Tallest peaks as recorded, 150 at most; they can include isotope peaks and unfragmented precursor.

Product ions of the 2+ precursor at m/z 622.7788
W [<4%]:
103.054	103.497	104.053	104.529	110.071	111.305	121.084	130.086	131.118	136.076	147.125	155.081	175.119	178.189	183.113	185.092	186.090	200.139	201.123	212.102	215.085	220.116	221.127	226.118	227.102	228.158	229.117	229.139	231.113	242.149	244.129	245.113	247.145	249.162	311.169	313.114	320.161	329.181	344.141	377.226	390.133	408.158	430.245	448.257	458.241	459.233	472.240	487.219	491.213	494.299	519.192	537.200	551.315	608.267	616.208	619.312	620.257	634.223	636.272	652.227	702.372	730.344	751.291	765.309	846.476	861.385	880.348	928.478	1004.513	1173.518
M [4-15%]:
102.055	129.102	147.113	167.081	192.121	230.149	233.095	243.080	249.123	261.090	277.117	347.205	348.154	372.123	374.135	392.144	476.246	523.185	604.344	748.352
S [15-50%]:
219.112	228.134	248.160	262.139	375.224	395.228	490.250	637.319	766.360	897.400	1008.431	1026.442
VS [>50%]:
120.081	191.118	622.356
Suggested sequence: AFEMEFDLDK
How sure: secure, 99%
Modified residues: none
Formula: C56H81N11O19S
Monoisotopic mass: 1243.5431 Da
Matched intensity: 67%
Cleavages seen: 9 of 9
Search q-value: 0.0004
Order not fixed by the main ion series: none
Peak labels: 102.055 immonium E, 104.053 immonium M, 120.081 immonium F, 121.084 immonium F isotope, 129.102 y1-H2O, 130.086 y1-NH3, 147.113 y1, 191.118 a2, 192.121 a2 isotope, 201.123 internal-DL-CO, 219.112 b2, 220.116 b2 isotope, 229.117 internal-DL, 233.095 internal-EM-CO, 243.080 internal-EM-H2O, 244.129 y2-H2O, 245.113 y2-NH3, 249.123 internal-FE-CO, 261.090 internal-EM, 262.139 y2, 277.117 internal-FE, 320.161 a3, 348.154 b3, 372.123 internal-EME-H2O, 374.135 internal-EFD-H2O, 375.224 y3, 390.133 internal-EME, 392.144 internal-EFD, 408.158 internal-FEM, 472.240 y4-H2O, 490.250 y4, 491.213 internal-FDLD, 523.185 internal-MEFD, 537.200 internal-FEME, 619.312 y5-H2O, 637.319 y5, 748.352 y6-H2O, 766.360 y6, 897.400 y7, 1008.431 y8-H2O, 1026.442 y8, 1173.518 y9

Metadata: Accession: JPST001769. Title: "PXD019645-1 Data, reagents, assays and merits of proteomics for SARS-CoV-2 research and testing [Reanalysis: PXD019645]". Digestion was done with trypsin. Acquisition instrument: Orbitrap Fusion Lumos.